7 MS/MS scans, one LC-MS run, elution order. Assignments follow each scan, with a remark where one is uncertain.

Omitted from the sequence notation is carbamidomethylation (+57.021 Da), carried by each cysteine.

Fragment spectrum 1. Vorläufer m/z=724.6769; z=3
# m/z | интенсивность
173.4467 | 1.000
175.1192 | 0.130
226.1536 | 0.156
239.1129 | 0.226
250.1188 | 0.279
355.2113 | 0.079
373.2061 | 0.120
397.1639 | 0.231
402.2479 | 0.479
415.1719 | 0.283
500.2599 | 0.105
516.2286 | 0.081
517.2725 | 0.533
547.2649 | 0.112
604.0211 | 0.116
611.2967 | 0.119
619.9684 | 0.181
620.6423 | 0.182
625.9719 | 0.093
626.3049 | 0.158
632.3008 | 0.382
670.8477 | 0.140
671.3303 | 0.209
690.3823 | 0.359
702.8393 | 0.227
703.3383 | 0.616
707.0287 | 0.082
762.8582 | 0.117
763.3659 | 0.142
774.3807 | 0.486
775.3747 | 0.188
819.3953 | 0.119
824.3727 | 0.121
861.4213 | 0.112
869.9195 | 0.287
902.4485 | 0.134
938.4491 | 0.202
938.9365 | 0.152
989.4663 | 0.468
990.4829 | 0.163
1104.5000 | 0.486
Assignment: not identified

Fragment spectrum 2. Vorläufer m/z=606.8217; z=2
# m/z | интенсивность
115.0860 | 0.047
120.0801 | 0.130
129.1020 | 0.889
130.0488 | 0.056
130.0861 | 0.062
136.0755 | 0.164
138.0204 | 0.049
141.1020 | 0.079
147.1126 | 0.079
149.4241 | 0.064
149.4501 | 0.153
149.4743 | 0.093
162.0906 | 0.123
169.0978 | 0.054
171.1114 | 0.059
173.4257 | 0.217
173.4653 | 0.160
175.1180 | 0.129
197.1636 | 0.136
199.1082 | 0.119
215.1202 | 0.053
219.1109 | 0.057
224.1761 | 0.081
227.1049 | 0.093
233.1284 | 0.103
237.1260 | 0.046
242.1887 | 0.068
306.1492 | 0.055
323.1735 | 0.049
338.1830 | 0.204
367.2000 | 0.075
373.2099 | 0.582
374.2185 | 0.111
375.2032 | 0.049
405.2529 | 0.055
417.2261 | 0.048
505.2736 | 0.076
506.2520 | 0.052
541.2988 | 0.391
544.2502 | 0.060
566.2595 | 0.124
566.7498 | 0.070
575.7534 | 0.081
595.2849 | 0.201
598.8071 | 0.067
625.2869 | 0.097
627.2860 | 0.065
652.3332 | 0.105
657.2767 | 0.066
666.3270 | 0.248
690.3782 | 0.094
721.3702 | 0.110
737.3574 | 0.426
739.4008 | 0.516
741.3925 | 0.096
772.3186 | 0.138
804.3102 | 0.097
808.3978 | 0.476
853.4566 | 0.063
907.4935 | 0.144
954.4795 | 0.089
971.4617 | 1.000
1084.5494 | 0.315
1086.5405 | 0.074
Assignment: KLYIYENNR, uncertain
Peak identities:
971.4617,y_7
808.3978,y_6
1084.5494,y_8
136.0755,imm. Y
175.1180,y_1
224.1761,b_2-18
242.1887,b_2
405.2529,b_3

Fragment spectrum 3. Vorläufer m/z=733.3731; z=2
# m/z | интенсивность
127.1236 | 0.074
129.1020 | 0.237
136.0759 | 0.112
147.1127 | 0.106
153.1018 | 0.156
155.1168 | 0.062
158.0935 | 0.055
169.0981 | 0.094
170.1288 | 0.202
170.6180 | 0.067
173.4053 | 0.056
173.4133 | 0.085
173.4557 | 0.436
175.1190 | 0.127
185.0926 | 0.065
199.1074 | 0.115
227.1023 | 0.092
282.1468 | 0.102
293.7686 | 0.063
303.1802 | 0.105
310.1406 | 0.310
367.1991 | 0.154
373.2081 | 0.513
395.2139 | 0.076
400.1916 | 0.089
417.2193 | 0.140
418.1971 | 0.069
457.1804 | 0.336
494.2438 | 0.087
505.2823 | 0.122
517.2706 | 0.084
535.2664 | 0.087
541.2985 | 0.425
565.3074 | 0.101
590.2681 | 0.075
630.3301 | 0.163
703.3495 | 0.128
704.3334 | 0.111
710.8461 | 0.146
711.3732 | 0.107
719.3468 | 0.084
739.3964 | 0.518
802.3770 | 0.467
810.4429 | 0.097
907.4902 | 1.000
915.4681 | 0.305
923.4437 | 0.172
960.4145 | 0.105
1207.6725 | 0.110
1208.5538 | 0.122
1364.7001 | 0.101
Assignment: unidentified

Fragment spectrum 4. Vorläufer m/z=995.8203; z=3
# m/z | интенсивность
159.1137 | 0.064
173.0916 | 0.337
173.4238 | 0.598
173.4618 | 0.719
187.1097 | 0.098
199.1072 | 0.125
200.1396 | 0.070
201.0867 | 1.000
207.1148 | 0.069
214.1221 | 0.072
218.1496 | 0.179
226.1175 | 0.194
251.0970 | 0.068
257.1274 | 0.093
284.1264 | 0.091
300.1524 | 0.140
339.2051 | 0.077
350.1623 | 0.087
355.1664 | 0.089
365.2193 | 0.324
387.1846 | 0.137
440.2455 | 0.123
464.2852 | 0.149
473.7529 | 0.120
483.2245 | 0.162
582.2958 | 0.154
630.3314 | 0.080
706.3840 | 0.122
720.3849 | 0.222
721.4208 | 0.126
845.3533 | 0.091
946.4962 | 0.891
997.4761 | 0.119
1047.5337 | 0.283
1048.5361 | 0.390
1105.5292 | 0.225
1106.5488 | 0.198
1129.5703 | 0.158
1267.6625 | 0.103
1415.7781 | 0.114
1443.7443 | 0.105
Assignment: AEVSYDNLGRPQISFNM(+15.99)TPEGAQVFAK, probable
Protein's organism: Fusobacterium nucleatum
Peak identities:
201.0867,b_2
946.4962,y_9
173.0916,a_2
365.2193,y_3
1047.5337,y_10
1105.5292,b_10
226.1175,internal-PQ
218.1496,y_2
464.2852,y_4
300.1524,b_3
387.1846,b_4
199.1072,internal-TP
473.7529,y_9(2+)
1443.7443,b_13
339.2051,internal-PQI
200.1396,y_2-18

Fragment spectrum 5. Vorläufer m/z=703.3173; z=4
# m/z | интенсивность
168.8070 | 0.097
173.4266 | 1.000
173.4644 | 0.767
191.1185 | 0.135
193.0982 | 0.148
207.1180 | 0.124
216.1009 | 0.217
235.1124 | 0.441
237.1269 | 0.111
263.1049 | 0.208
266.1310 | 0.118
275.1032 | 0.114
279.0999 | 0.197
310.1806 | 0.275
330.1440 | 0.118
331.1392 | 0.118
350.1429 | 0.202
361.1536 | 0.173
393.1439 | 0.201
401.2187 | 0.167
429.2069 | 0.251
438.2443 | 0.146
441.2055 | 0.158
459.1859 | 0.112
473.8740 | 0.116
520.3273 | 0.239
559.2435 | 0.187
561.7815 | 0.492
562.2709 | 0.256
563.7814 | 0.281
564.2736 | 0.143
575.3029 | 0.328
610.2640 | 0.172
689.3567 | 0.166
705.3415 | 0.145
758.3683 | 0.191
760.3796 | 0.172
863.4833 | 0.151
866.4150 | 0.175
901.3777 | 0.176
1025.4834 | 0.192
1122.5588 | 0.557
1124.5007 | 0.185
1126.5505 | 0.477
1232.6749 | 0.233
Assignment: TNNVELSFDFEGGYDPYTWHQYK, probable
Protein's organism: Fusobacterium nucleatum
Peak identities:
1122.5588,y_8
561.7815,y_8(2+)
575.3029,y_4
310.1806,y_2
429.2069,b_4
216.1009,b_2
393.1439,internal-GGYD
1025.4834,y_7
758.3683,b_7
401.2187,a_4
438.2443,y_3
330.1440,b_3

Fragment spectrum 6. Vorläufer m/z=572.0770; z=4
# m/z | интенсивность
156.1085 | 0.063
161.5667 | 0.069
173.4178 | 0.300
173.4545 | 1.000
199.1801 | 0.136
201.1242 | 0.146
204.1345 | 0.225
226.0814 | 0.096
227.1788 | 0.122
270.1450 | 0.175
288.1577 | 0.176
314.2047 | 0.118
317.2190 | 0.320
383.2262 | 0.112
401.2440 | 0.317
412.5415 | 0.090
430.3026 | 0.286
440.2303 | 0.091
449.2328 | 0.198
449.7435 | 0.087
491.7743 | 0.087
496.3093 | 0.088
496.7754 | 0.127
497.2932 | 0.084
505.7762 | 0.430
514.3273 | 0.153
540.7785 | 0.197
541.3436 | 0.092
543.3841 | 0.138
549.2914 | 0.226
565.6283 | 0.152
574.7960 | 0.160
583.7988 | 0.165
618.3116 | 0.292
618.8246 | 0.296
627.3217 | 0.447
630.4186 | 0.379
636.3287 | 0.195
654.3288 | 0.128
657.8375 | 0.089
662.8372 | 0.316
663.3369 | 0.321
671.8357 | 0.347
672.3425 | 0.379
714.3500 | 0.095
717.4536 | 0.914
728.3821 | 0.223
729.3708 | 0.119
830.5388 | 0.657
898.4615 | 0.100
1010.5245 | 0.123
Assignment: NKRPNADTLSSSAIISSILLGK, secure
Protein's organism: Fusobacterium nucleatum
Peak identities:
717.4536,y_7
830.5388,y_8
627.3217,b_12-18(2+)
505.7762,b_9(2+)
672.3425,b_13(2+) iso1
630.4186,y_6
671.8357,b_13(2+)
663.3369,b_13-17(2+)
317.2190,y_3
662.8372,b_13-18(2+)
430.3026,y_4
549.2914,b_10(2+)
204.1345,y_2
728.3821,b_14(2+)
449.2328,b_8(2+)
540.7785,b_10-17(2+)
636.3287,b_12(2+)
288.1577,internal-LSS
270.1450,internal-LSS-18
583.7988,b_11-18(2+)
201.1242,internal-LS
543.3841,y_5
496.7754,b_9-18(2+)
1010.5245,b_9
440.2303,b_8-18(2+)

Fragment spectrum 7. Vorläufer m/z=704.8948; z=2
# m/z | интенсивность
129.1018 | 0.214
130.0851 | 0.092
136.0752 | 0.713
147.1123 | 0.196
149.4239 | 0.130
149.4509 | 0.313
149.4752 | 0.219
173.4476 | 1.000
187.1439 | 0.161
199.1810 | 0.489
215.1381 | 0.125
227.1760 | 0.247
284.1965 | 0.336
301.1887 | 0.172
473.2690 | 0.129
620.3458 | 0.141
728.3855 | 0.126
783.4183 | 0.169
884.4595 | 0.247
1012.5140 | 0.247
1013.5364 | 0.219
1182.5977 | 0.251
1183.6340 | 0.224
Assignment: LLGLQTYFTAGPK, secure
Protein's organism: Fusobacterium nucleatum
Peak identities:
136.0752,imm. Y
199.1810,a_2
284.1965,b_3
1182.5977,y_11
1012.5140,y_9
884.4595,y_8
227.1760,b_2
129.1018,y_1-18
147.1123,y_1
301.1887,y_3
783.4183,y_7
620.3458,y_6
473.2690,y_5
130.0851,y_1-17

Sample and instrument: The sample derives from Fusobacterium nucleatum subsp. nucleatum ATCC 23726. Sample conditions: strain: ATCC 23726. Proteins were cut into peptides with trypsin. The spectra come from Orbitrap Fusion, and fragmentation was by HCD.